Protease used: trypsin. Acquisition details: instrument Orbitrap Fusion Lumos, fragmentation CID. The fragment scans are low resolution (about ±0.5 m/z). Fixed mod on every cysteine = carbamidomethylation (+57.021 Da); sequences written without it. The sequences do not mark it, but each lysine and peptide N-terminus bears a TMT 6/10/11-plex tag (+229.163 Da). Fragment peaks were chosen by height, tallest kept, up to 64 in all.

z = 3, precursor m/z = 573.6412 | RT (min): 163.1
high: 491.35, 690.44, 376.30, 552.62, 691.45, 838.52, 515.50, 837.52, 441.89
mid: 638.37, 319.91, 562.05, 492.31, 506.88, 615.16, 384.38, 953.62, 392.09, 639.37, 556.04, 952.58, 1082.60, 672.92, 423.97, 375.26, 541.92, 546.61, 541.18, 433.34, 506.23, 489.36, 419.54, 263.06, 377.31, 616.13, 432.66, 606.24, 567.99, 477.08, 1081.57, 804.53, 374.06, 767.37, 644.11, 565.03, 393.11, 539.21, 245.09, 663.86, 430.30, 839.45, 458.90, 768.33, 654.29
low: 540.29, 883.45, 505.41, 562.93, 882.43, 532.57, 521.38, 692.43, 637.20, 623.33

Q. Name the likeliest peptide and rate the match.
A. SIFIFDEM[+15.9949]DK - 85%; SLFLFDEM[+15.9949]DK - 15%

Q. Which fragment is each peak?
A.
319.91	y3++
376.30	y1
377.31	y1 M+1
384.38	y4++
419.54	b5++
430.30	b2
441.89	y5++
477.08	b6++
491.35	y2
492.31	y2 M+1
515.50	y6++
532.57	b7-H2O++
567.99	p-H2O+++
615.16	b8++
638.37	y3
690.44	b4
767.37	y4
837.52	b5
882.43	y5
952.58	b6
1081.57	b7

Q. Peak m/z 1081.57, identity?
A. The annotation at m/z 1081.57 is b7, which stands for the first 7 residues (SIFIFDE), charge 1+.

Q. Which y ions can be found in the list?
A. y1, y2, y3, y4, y5 and y6.

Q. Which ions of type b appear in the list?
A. b2, b4, b5, b6, b7 and b8.